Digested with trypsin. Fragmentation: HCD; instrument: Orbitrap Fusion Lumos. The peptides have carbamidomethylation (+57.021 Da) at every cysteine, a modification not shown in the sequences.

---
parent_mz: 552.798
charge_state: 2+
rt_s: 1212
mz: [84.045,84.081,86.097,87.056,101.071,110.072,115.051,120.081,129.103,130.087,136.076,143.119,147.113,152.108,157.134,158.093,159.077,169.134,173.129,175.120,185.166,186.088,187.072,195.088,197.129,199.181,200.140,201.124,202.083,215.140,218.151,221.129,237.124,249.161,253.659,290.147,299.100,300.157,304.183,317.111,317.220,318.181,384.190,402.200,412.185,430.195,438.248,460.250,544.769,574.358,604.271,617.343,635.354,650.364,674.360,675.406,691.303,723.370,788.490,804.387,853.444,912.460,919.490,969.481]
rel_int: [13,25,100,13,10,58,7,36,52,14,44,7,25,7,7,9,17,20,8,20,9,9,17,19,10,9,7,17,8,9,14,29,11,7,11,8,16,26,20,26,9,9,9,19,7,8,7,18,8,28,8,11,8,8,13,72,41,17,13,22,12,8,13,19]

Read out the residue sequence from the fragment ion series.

From precursor m/z 552.798 and charge 2+, the neutral mass comes to 1103.581 Da.

y ladder, starting at 19.018 for water plus a proton, read from the C-terminus:
y1 147.113: +128.095 = K
y2 218.151: +71.038 = A
y3 317.220: +99.069 = V
y 574.358: +257.138 = tentatively E + K, or R + T, order unknown
y 675.406: +101.048 = T
y 788.490: +113.084 = L/I
Final y -> MH+: 316.10 = residues not identified by this step

Stepping through the b ions from the N-terminus, beginning from a proton (1.007):
b 115.051: +114.044 = maybe N, or G + G
b 202.083: +87.032 = S
b 317.111: +115.028 = D
b 430.195: +113.084 = L/I

That gives <gap 114.044>SDLT<gap 257.138>VAK; these steps do not settle the rest. Each L may be isoleucine.

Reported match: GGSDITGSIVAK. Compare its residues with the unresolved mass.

GG accounts for the 114.044 gap (calc. 114.043).
GSI accounts for the 257.138 gap (calc. 257.138).
The peptide's calculated mass is 1103.582 Da.

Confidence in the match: firm
Annotation:
immonium K-NH3	84.08
immonium L/I	86.10
a2	87.06
b2	115.05
y1-H2O	129.10
y1-NH3	130.09
y1	147.11
y2-H2O	200.14
y2-NH3	201.12
b3	202.08
y2	218.15
b4-H2O	299.10
b4	317.11
y3	317.22
a5	402.20
b5-H2O	412.19
b5	430.20
y6	574.36
y7	675.41
y8	788.49